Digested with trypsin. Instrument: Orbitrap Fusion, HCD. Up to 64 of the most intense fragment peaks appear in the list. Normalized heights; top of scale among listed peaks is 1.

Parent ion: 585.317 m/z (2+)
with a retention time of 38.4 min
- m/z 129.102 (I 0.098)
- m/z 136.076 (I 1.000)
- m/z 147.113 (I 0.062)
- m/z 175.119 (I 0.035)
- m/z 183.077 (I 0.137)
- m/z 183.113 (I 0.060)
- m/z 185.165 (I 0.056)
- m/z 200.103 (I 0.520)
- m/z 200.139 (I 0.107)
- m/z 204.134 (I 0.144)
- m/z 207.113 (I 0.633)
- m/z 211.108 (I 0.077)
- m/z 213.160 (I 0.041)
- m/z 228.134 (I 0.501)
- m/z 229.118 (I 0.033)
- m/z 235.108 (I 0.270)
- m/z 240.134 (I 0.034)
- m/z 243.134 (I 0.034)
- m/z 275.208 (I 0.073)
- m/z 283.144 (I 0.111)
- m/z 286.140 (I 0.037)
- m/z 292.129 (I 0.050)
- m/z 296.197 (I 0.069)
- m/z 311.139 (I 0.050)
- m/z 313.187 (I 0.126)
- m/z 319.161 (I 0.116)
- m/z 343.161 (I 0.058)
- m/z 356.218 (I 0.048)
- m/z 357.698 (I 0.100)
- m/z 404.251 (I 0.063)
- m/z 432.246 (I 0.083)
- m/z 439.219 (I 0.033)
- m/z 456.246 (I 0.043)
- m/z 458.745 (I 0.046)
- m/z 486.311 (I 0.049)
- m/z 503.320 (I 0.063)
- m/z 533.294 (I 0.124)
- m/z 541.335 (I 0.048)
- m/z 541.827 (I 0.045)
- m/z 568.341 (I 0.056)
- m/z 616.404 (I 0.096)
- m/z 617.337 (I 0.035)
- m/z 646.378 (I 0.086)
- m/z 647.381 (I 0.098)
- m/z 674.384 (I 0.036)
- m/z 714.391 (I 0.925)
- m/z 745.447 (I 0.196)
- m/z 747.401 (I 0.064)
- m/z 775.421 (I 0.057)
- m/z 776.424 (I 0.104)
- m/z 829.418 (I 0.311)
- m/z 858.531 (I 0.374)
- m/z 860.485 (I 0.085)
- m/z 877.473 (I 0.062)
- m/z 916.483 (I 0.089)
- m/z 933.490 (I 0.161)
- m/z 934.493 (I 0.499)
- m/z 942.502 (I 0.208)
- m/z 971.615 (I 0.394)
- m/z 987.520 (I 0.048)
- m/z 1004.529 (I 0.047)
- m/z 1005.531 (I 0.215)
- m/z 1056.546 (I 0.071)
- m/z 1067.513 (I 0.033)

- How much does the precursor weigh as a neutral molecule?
  Taking the proton mass 1.00728 off the m/z and then multiplying by 2 gives 1168.619 Da.

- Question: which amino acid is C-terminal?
  It is arginine (R).

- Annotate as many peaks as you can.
  175.119 is y(1); 617.337 is y(6); 714.391 is y(7); 357.698 is y(7)²⁺; 829.418 is y(8); 942.502 is y(9); 1056.546 is y(10); 228.134 is b(2); 456.246 is b(4); 211.108 is b(2)-NH3; 439.219 is b(4)-NH3; 200.139 is a(2); 343.161 is int. NID

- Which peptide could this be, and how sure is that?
  INIDPNSGAIR
Confidence in the match: 99%
Another precursor seems to contribute: YAGTELTLDGK, charge 2, m/z 584.30; its peaks: 147.113 is y(1); 204.134 is y(2); 235.108 is b(2); 292.129 is b(3); 319.161 is y(3); 432.246 is y(4); 533.294 is y(5); 646.378 is y(6); 775.421 is y(7); 933.490 is y(9); 1004.529 is y(10)